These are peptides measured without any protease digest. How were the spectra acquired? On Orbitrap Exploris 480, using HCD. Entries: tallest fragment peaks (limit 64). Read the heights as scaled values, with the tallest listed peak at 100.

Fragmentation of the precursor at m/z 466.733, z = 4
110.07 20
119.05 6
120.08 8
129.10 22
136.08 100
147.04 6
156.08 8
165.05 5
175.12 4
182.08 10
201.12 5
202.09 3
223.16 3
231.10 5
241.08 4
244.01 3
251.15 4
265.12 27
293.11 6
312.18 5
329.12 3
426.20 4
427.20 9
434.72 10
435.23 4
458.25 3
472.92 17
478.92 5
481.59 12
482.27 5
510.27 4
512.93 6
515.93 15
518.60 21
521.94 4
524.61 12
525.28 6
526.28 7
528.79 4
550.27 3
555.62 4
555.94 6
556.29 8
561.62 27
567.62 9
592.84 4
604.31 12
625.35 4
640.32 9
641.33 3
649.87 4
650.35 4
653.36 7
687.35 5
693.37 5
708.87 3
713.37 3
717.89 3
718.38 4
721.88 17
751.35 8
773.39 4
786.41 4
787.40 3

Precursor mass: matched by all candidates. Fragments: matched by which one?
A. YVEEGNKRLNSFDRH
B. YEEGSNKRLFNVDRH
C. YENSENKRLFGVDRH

Which one? B, YEEGSNKRLFNVDRH. Matching b and y ions: 4 for A, 16 for B and 8 for C.

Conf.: almost certain, 99%
Peak annotations:
- 110.07: H immonium
- 120.08: F immonium
- 136.08: Y immonium
- 156.08: y1
- 265.12: a2
- 293.11: b2
- 312.18: y2
- 427.20: y3
- 481.59: y12^3
- 524.61: y13^3
- 526.28: y4
- 528.79: y8^2
- 567.62: y14^3
- 592.84: y9^2
- 640.32: y5
- 641.33: y10-17^2
- 649.87: y10^2
- 693.37: y11^2
- 713.37: y12-17^2
- 721.88: y12^2
- 786.41: y13^2
- 787.40: y6